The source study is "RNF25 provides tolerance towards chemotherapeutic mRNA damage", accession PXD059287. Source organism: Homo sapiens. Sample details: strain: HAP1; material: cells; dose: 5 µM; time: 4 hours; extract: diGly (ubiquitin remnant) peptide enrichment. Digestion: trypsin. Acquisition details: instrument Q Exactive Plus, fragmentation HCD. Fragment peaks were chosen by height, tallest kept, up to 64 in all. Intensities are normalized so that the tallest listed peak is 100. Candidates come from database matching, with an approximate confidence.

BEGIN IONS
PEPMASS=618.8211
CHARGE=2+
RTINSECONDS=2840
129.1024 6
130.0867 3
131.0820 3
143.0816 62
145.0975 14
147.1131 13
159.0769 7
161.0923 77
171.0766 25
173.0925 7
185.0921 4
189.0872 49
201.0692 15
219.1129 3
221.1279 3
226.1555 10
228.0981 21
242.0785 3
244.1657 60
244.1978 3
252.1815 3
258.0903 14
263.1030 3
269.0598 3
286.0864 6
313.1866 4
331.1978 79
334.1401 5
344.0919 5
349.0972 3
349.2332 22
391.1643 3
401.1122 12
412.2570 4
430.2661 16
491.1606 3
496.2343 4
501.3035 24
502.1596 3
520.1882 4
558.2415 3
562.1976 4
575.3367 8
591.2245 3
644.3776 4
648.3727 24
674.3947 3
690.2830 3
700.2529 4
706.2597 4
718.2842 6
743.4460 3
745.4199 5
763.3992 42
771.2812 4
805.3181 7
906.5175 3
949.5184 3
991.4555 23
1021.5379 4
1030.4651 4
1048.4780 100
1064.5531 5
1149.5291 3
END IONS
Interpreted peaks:
ion	m/z
a2	145.0975
b2	173.0925
y2	252.1815
y3	349.2332
y5	575.3367
y6	674.3947
y7	745.4199
y9	949.5184
y10	1064.5531
Candidate peptides:
#1 TADGFAVPEPPK(+8) - 0.45
#2 other - 0.55